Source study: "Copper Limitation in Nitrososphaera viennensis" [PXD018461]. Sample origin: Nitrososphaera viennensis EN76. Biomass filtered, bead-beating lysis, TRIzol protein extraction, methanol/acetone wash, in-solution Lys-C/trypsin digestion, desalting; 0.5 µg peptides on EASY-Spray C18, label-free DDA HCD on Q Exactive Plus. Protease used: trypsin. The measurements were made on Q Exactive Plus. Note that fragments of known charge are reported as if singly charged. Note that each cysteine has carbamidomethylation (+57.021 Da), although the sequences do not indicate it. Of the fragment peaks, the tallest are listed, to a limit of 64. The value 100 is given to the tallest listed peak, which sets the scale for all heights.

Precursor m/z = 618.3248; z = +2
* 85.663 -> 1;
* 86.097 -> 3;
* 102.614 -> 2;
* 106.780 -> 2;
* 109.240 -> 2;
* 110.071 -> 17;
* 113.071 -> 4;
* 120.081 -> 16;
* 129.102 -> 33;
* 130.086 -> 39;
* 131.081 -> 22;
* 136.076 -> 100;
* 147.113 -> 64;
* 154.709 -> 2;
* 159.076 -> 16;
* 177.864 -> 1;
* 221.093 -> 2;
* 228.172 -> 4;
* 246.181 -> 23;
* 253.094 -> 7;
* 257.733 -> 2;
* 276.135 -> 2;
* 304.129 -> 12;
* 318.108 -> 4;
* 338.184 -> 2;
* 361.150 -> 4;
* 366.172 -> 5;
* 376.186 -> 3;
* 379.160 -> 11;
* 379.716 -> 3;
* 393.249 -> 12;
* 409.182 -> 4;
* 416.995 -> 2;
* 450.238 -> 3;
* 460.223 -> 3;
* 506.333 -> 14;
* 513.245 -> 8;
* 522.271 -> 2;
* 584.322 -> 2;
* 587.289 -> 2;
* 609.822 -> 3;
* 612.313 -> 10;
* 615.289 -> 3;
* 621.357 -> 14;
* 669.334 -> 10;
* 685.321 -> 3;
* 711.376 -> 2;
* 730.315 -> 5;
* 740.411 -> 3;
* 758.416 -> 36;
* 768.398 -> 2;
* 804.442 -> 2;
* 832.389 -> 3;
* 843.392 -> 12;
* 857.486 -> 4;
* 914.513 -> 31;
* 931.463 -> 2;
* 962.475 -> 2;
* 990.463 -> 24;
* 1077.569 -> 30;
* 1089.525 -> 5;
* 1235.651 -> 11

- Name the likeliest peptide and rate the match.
  GTYGVHDIFVK
ID confidence: 99%
Other candidates: none close

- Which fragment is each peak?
  imm. Y (136.076), y1+ (147.113), y1-NH3+ (130.086), y6+ (758.416), y1-H2O+ (129.102), y8+ (914.513), y9+ (1077.569), b9+ (990.463), y2+ (246.181), a2+ (131.081), imm. H (110.071), b2+ (159.076), imm. F (120.081), y4+ (506.333), y5+ (621.357), y3+ (393.249), b8+ (843.392), b3-H2O+ (304.129), b4+ (379.160), int. HDIF (513.245), int. HD (253.094), b10+ (1089.525), b7+ (730.315), y2-H2O+ (228.172), int. GVHD (409.182), b4-H2O+ (361.150), y7+ (857.486), b6+ (615.289), imm. L/I (86.097), y6++ (379.716), y6-H2O+ (740.411), b5-H2O+ (460.223), int. DIF (376.186), int. YG (221.093), a9+ (962.475), a6+ (587.289)